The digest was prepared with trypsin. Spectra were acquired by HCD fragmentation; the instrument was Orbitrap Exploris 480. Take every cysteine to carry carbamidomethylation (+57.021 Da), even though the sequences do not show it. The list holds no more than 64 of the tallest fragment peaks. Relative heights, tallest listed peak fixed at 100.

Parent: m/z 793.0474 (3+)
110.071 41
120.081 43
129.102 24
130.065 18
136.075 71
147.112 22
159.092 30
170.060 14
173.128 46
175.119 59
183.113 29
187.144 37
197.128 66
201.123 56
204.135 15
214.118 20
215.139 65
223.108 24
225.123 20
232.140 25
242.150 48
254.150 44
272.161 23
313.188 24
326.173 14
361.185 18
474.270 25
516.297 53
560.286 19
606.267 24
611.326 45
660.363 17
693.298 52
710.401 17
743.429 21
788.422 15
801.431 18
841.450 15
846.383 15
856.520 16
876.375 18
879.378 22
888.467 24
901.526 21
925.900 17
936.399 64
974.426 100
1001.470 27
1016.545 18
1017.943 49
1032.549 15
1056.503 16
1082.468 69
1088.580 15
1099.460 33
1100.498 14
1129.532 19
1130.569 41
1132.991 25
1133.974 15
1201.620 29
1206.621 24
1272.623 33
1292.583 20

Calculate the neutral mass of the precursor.
A neutral mass of 2376.120 Da follows from (m/z − 1.00728) × 3.

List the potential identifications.
ISALQLSDAGEYQCMVHLEGR, probability 99%

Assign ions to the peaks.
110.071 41 H immonium
120.081 43 n/a
129.102 24 n/a
130.065 18 n/a
136.075 71 Y immonium
147.112 22 n/a
159.092 30 n/a
170.060 14 n/a
173.128 46 a2
175.119 59 y1
183.113 29 b2-H2O
187.144 37 n/a
197.128 66 n/a
201.123 56 b2
204.135 15 n/a
214.118 20 n/a
215.139 65 n/a
223.108 24 n/a
225.123 20 n/a
232.140 25 y2
242.150 48 n/a
254.150 44 b3-H2O
272.161 23 b3
313.188 24 internal ALQ
326.173 14 n/a
361.185 18 y3
474.270 25 y4
516.297 53 n/a
560.286 19 n/a
606.267 24 n/a
611.326 45 y5
660.363 17 n/a
693.298 52 n/a
710.401 17 y6
743.429 21 n/a
788.422 15 n/a
801.431 18 n/a
841.450 15 y7
846.383 15 n/a
856.520 16 n/a
876.375 18 y15^2
879.378 22 n/a
888.467 24 n/a
901.526 21 n/a
925.900 17 n/a
936.399 64 n/a
974.426 100 n/a
1001.470 27 y8
1016.545 18 n/a
1017.943 49 n/a
1032.549 15 n/a
1056.503 16 n/a
1082.468 69 n/a
1088.580 15 n/a
1099.460 33 n/a
1100.498 14 n/a
1129.532 19 y9
1130.569 41 n/a
1132.991 25 n/a
1133.974 15 n/a
1201.620 29 n/a
1206.621 24 n/a
1272.623 33 n/a
1292.583 20 y10

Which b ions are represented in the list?
b2 and b3.

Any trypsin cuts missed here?
None present.

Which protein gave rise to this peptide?
Tyrosine-protein kinase receptor UFO (Axl, Q00993), residues 98 to 118.

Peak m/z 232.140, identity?
m/z 232.140: y2, the last 2 residues (GR), charge 1+.